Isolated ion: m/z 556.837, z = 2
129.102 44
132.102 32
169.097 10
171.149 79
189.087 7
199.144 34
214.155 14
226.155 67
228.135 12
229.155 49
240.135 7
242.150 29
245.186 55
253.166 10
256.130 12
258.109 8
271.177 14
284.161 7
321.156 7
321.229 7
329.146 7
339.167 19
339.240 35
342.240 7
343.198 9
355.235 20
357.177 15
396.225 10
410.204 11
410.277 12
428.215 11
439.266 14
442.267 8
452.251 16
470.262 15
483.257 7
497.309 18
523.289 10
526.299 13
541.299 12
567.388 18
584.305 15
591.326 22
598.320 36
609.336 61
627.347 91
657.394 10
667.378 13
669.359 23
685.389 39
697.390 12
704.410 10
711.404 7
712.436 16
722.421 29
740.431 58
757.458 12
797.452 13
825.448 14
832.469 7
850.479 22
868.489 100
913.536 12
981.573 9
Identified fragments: 132.102 y1 | 245.186 y2 | 913.536 y9 | 271.177 b3 | 439.266 b5 | 526.299 b6 | 627.347 b7 | 740.431 b8 | 868.489 b9 | 981.573 b10 | 355.235 y3-18 | 253.166 b3-18 | 609.336 b7-18 | 722.421 b8-18 | 850.479 b9-18 | 712.436 a8 | 240.135 internal APA | 256.130 internal PAS | 343.198 internal TIQ | 357.177 internal PAST | 470.262 internal PASTI | 598.320 internal PASTIQ
What it could be:
1) AKAPASTIQIL (99%)
Mods: none; Calculated monoisotopic mass: 1111.6601 Da; Explained intensity: 46%; From protein: Nop domain-containing protein (nol-58, O45012)

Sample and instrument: Taxonomy: Caenorhabditis elegans. Protease for the digest: chymotrypsin.